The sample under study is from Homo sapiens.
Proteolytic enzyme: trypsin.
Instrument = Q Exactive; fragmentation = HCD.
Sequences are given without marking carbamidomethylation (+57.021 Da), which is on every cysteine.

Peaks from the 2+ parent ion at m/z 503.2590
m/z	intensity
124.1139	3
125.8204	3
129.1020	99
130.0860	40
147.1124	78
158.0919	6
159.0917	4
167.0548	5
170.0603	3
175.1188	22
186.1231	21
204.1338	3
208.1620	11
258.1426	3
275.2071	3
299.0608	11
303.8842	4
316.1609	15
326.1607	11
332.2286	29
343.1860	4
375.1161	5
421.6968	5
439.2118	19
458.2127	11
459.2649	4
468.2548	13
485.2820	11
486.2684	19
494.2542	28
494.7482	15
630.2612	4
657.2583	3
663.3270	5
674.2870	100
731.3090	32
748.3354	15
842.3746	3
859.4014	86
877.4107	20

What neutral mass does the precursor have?
The calculation (m/z − 1.00728) × 2 returns 1004.503 Da.

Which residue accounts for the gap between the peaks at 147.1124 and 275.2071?
The difference is 128.0947, which corresponds to lysine (K), residue mass 128.0950.

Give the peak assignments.
mz,ion
147.1124,y(1)
275.2071,y(2)
332.2286,y(3)
663.3270,y(6)
343.1860,b(2)
458.2127,b(3)
674.2870,b(5)
731.3090,b(6)
859.4014,b(7)
129.1020,y(1)-18
130.0860,y(1)-17
326.1607,b(2)-17
657.2583,b(5)-17
842.3746,b(7)-17
494.2542,p-18^2+
494.7482,p-17^2+
186.1231,int(GK)
159.0917,W immonium

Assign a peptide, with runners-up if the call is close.
WRDTDGKK
Est. probability: 99%

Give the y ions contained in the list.
y1, y2, y3 and y6.

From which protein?
Ribosomal protein uL3-like (RPL3L, Q92901), residues 137 to 144.

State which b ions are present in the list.
b2, b3, b5, b6 and b7.

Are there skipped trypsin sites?
2 missed: after R2 and K7.